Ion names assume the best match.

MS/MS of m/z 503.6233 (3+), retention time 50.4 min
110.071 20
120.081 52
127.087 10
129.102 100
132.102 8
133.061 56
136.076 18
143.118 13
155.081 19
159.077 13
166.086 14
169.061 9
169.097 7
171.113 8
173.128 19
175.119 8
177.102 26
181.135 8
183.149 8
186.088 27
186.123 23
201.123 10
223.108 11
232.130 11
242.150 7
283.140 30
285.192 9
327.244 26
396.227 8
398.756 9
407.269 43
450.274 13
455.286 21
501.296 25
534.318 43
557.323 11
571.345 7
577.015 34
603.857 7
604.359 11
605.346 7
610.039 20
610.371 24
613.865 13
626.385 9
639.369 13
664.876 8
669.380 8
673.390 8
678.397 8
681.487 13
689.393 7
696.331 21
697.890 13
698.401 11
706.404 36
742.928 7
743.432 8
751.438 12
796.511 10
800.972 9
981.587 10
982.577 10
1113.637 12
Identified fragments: y1+ +N (133.061), y2+ +V (232.130), y7++ (407.269), y10+ +NAD (1113.637), y10++ (557.323), y11++ +L (613.865), y13++ +GQ (706.404), b2+ +PG (155.081), b3+ +Q (283.140), b4+ +L (396.227), b7+ +NAD (696.331), b11++ (603.857), b12++ +A (639.369), y7-NH3+ (796.511), y7-NH3++ (398.756), y9-H2O+ (981.587), y9-NH3+ (982.577), y11-NH3++ (605.346), y12-NH3++ (669.380), y13-NH3++ (697.890), a2+ (127.087)
Peptide candidates:
* PGQLNADLRKLAVN [99%]
Mods: none | Formula: C65H113N21O20 | Precursor error: +0.7 ppm | Precursor neutral mass: 1507.848 Da

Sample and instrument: Species in the dataset: Escherichia coli and Homo sapiens. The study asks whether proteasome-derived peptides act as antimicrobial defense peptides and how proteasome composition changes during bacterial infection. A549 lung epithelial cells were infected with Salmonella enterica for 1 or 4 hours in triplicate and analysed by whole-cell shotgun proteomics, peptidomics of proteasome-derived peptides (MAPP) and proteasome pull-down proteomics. Experimental condition: strain: A549; material: cells. Undigested sample; no protease applied. Instrument: Orbitrap Exploris 480; fragmentation: HCD.